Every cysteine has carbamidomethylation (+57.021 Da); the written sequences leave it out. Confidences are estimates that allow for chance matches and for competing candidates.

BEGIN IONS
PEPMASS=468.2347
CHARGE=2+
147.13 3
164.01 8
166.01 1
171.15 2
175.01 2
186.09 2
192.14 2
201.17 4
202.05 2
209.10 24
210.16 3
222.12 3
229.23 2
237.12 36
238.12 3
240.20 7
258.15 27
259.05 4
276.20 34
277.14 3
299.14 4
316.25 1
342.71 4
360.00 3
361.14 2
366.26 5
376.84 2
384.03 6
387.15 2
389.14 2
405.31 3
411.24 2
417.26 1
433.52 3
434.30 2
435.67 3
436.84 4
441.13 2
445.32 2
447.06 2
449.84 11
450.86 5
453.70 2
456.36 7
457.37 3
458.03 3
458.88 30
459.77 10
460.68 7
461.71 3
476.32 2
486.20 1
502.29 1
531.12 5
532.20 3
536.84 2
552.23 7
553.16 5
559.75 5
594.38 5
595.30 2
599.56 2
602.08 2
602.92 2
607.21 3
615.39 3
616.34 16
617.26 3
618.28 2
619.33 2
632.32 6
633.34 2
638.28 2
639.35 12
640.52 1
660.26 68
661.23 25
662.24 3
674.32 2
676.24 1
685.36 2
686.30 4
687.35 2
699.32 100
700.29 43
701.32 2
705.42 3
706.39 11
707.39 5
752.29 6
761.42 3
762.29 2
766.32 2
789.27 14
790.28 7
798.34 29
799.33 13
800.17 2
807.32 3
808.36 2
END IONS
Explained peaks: 147.13 -> y1 +K, 276.20 -> y2 +E, 405.31 -> y3 +E, 552.23 -> y4 +F, 699.32 -> y5 +F, 798.34 -> y6 +V, 237.12 -> b2 +HV, 660.26 -> b5 +FFE, 789.27 -> b6 +E, 258.15 -> y2-H2O, 366.26 -> b3-H2O, 209.10 -> a2, 632.32 -> a5, 661.23 -> b5 isotope, 700.29 -> y5 isotope, 790.28 -> b6 isotope, 799.33 -> y6 isotope
ID: HVFFEEK (confidence 99%)
Mods: none
Molecular formula: C45H62N10O12
Calculated mass: 934.4549 Da
Backbone bonds with an ion: 6 of 6
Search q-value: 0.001
Protein: Calreticulin (KP509_13G021500, A0A8T2TC30)
Protein positions: 26-32
Taxon: Ceratopteris richardii
Order not shown by the fragments: none

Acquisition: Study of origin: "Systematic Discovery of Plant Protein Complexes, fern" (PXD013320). Taxon: Ceratopteris richardii. Sample conditions: run type: fraction series; material: frond extract; extract: native extract, size exclusion chromatography. Protease used: trypsin. MS used: Orbitrap Fusion. The fragment scans are low resolution (about ±0.5 m/z).